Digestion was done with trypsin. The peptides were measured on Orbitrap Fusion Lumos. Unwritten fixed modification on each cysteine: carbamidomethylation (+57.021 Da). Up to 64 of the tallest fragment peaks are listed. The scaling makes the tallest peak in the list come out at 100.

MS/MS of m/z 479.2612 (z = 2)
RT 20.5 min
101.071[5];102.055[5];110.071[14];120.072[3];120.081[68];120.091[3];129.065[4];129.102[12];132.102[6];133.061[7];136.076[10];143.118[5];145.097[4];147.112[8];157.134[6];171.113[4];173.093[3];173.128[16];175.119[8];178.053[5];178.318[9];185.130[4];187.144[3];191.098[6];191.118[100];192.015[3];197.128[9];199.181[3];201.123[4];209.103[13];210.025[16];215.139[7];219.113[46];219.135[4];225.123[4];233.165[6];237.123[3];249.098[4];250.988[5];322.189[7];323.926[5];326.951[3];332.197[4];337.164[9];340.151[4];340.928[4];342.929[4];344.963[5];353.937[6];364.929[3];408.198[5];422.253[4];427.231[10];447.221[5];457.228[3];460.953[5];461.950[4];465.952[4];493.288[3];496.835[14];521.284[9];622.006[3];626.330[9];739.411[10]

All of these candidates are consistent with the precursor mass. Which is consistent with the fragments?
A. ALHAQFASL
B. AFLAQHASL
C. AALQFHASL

Answer: B

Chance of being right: 95%
Peak labels: 132.102 [y1] | 219.135 [y2] | 427.231 [y4] | 626.330 [y6] | 739.411 [y7] | 219.113 [b2] | 332.197 [b3] | 201.123 [y2-18] | 191.118 [a2] | 157.134 [int(LA-28)] | 185.130 [int(LA)] | 209.103 [int(HA)] | 337.164 [int(AQH)] | 408.198 [int(AQHA)] | 101.071 [Imm-Q] | 110.071 [Imm-H] | 120.081 [Imm-F]